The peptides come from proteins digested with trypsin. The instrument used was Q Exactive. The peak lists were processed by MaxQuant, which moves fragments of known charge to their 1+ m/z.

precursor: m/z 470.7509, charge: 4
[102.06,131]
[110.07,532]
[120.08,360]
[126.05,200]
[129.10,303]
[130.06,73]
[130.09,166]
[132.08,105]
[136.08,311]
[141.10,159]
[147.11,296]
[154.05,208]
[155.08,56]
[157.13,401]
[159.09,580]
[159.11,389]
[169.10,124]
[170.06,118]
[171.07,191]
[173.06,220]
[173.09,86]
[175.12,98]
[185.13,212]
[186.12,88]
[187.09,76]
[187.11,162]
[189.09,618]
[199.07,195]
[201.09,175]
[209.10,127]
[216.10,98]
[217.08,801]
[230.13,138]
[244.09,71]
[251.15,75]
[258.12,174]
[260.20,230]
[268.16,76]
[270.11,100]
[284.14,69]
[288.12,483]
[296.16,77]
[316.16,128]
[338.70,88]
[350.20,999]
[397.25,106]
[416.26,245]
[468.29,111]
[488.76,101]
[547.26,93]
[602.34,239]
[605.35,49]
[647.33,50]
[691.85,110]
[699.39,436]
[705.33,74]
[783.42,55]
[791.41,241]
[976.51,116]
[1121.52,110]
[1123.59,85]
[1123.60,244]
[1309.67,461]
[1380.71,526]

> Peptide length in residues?
A total of 16 residues.

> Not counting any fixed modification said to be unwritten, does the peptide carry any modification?
Yes, the peptide has carbamidomethylation on K9.

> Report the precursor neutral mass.
1878.974 Da, obtained as 4 × (m/z − 1.00728).

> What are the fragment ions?
| m/z | ion |
|---|---|
| 147.11 | y1 +K |
| 260.20 | y2 +L |
| 397.25 | y3 +H |
| 468.29 | y4 +A |
| 605.35 | y5 +H |
| 338.70 | y6++ +A |
| 791.41 | y7 +D |
| 976.51 | y8 +K(cam) |
| 488.76 | y8++ |
| 1123.60 | y9 +F |
| 1309.67 | y10 +W |
| 1380.71 | y11 +A |
| 187.11 | b2 +VS |
| 129.10 | y1-H2O |
| 130.09 | y1-NH3 |
| 169.10 | b2-H2O |
| 159.11 | a2 |
| 270.11 | internal SEA-H2O |
| 288.12 | internal SEA |
| 102.06 | imm. E |
| 110.07 | imm. H |
| 120.08 | imm. F |
| 159.09 | imm. W |

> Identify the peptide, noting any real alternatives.
VSEAIAWFK(cam)DAHAHLK
Estimated probability: 90%
Next best: n/a

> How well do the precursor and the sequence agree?
A theoretical m/z of 470.7508 puts the error at +0.2 ppm.

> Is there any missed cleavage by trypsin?
Missed sites: 0.

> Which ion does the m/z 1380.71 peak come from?
m/z 1380.71 is due to y11, that is, the last 11 residues (AWFKDAHAHLK), charge 1+.

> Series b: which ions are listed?
b2.